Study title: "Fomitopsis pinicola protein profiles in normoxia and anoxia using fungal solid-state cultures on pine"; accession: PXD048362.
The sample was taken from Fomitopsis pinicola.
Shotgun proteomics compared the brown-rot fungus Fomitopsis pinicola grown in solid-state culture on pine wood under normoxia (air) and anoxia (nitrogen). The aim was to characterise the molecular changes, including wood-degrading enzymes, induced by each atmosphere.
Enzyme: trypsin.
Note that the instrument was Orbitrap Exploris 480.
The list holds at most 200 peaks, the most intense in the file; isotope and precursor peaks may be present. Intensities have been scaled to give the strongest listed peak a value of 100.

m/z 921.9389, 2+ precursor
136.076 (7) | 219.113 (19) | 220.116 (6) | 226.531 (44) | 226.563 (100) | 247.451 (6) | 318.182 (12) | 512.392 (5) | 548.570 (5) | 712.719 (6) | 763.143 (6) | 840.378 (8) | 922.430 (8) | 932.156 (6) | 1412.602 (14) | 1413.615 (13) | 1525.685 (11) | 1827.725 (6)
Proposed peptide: FAVLSDQLEMYQQDR
ID confidence: probable
PTMs: none | Theoretical neutral mass: 1841.8618 Da | Backbone bonds with an ion: 4 of 14 | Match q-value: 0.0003 | Precursor neutral mass: 1841.863 Da | Stretches of unproven order: F1-A2, S5-E9, M10-R15
Peak annotations:
Imm-Y	136.076
b2	219.113
b2 13C	220.116
b3	318.182
y6	840.378
y11	1412.602
y11 13C	1413.615
y12	1525.685